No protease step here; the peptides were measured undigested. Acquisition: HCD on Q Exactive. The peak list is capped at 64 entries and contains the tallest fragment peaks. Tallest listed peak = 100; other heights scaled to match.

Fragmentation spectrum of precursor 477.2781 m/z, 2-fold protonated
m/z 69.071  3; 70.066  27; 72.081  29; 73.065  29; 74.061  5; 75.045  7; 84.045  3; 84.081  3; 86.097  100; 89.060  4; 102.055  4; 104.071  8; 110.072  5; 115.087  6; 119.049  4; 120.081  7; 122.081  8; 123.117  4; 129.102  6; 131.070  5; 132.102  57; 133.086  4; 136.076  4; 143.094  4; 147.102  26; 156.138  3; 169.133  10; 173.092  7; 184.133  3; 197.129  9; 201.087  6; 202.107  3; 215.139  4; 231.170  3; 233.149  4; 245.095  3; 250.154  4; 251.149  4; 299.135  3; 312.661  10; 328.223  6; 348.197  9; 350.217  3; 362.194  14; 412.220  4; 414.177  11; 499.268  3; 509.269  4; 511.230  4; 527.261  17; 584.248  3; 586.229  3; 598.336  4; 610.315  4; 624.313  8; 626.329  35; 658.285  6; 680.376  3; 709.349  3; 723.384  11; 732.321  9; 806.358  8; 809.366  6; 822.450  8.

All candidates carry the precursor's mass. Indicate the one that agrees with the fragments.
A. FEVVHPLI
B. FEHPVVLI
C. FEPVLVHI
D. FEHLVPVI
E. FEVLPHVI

D - FEHLVPVI. Looking at matched b and y ions, we get 2 for A, 4 for B, 2 for C, 9 for D and 6 for E.

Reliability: 0.99
Labelled peaks: 70.066 is immonium P, 72.081 is immonium V, 84.045 is immonium E-H2O, 86.097 is immonium L/I, 102.055 is immonium E, 110.072 is immonium H, 120.081 is immonium F, 132.102 is y1, 169.133 is int VP-CO, 197.129 is int VP, 231.170 is y2, 251.149 is int HL, 328.223 is y3, 350.217 is int HLV, 362.194 is b6++, 414.177 is b3, 499.268 is a4, 527.261 is b4, 598.336 is a5, 626.329 is b5, 723.384 is b6, 822.450 is b7